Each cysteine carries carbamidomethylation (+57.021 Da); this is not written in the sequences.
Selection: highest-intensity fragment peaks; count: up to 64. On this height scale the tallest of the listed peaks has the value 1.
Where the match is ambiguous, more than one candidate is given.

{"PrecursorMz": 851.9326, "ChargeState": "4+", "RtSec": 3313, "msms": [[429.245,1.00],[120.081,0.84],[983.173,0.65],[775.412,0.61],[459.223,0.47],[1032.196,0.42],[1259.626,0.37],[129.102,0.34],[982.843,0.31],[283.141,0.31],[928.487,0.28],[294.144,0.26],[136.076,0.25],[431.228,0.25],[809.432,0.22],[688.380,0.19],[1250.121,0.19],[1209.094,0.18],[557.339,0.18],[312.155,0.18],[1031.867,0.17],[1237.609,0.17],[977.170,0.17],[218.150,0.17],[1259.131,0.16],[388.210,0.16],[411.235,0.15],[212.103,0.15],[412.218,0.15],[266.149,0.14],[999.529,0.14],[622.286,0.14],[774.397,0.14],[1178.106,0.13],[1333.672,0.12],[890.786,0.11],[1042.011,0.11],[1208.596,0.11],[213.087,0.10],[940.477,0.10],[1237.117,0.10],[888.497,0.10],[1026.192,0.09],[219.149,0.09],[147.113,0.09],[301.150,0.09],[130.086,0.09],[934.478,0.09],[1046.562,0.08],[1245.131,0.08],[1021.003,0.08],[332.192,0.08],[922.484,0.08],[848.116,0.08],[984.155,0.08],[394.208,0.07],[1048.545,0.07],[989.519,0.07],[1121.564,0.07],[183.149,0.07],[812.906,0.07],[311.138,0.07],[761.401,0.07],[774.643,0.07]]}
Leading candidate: [Gln->pyro-Glu]-QTVFYLEDYLTVRRGEEIYGTISMKPNAK (0.99)
Calculated mass: 3403.7122 Da
Bonds covered: 17 of 28
From protein: Protein arginine N-methyltransferase 8 (PRMT8, Q9NR22)
Position in protein: 337-365
Precursor neutral mass: 3403.701 Da
Assignments: 120.081 (F immonium), 129.102 (y1-H2O), 130.086 (y1-NH3), 136.076 (Y immonium), 147.113 (y1), 212.103 (PN internal), 213.087 (b2), 218.150 (y2), 283.141 (PNA internal), 294.144 (b3-H2O), 311.138 (FY internal), 312.155 (b3), 332.192 (y3), 388.210 (y7++), 411.235 (y4-H2O), 412.218 (y4-NH3), 429.245 (y4), 431.228 (a4), 459.223 (b4), 557.339 (y5), 622.286 (b5), 688.380 (y6), 775.412 (y7), 809.432 (y21+++), 888.497 (y8), 890.786 (y23+++), 928.487 (y24+++), 982.843 (y25+++), 983.173 (y25+++ 13C), 1031.867 (y26+++), 1032.196 (y26+++ 13C), 1042.011 (b17++), 1046.562 (y10), 1208.596 (b20++), 1209.094 (b20++ 13C), 1250.121 (b21-H2O++)

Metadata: The material is from Homo sapiens. For digestion, trypsin was used. Ion dissociation was performed by HCD.